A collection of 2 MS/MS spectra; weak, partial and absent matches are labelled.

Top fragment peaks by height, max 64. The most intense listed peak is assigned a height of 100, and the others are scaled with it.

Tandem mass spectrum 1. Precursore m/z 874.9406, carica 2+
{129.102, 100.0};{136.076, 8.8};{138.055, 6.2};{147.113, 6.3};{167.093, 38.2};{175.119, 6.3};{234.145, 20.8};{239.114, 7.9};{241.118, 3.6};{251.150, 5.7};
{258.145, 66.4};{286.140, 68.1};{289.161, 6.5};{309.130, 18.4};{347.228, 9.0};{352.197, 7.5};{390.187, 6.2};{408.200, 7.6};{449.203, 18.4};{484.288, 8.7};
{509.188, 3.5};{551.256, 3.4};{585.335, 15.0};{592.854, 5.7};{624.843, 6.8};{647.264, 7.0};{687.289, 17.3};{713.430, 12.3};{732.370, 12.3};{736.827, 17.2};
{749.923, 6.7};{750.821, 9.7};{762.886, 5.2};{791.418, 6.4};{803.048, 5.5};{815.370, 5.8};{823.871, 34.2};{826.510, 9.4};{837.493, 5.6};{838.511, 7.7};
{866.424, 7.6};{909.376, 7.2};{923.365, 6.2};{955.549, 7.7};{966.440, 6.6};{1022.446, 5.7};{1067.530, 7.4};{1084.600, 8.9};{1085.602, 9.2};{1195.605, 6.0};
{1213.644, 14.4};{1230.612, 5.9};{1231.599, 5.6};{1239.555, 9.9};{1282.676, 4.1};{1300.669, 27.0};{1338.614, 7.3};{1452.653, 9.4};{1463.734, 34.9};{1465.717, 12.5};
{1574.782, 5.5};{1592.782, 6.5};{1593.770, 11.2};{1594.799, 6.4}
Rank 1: (cam)-VEYSEEELKTHISK
Match probability: 80%
Also possible: other, probability 20%
Fragment matches:
129.102 a1
136.076 Imm-Y
147.113 y1
234.145 y2
239.114 int(TH)
251.150 int(HI)
258.145 a2
286.140 b2
347.228 y3
352.197 int(THI)
449.203 b3
484.288 y4
509.188 int(EYSE)
585.335 y5
647.264 b5-H2O
713.430 y6
732.370 y12^2
826.510 y7
866.424 prec-NH3^2
923.365 b7
955.549 y8
1084.600 y9
1085.602 y9 13C
1213.644 y10
1282.676 y11-H2O
1300.669 y11
1463.734 y12
1574.782 y13-H2O
1592.782 y13

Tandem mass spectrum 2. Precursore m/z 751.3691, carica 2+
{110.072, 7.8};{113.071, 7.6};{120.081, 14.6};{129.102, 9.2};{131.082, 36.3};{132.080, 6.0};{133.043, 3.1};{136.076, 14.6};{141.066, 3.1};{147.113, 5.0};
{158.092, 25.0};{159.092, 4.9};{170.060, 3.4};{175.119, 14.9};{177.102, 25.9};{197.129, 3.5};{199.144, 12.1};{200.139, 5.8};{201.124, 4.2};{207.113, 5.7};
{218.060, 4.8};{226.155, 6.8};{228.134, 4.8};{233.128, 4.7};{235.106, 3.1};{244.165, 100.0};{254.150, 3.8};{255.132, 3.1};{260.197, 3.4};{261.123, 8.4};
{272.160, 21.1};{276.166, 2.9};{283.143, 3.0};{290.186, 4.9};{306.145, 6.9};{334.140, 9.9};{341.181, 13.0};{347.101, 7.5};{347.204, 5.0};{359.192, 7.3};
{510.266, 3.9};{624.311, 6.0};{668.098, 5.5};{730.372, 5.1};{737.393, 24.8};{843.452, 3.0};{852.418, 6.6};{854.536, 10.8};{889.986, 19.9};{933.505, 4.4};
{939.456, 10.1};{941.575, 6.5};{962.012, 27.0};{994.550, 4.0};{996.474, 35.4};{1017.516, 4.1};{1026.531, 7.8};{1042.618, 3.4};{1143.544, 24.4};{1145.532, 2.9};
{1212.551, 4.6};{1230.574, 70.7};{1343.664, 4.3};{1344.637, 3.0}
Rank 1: (cam)-TLSFGSDLNYATR
Match probability: 75%
Also possible: other, probability 25%
Fragment matches:
120.081 Imm-F
131.082 a1
136.076 Imm-Y
158.092 y1-NH3
175.119 y1
200.139 int(LN-CO)
201.124 int(LS)
207.113 int(SF-CO)
228.134 int(LN)
235.106 int(SF)
244.165 a2
254.150 b2-H2O
272.160 b2
276.166 y2
341.181 b3-H2O
347.204 y3
359.192 b3
510.266 y4
624.311 y5
737.393 y6
852.418 y7
939.456 y8
996.474 y9
1143.544 y10
1230.574 y11
1343.664 y12

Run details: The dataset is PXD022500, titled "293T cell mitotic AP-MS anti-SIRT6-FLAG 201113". The sample comes from Homo sapiens. Sample details: strain: HEK293T; material: cells; treatment: paclitaxel (mitotic arrest); time: mitosis; medium: DMEM with 10% fetal bovine serum; extract: anti-FLAG immunoprecipitation, in-gel digest. The protease here was trypsin. Measured on Q Exactive HF (HCD).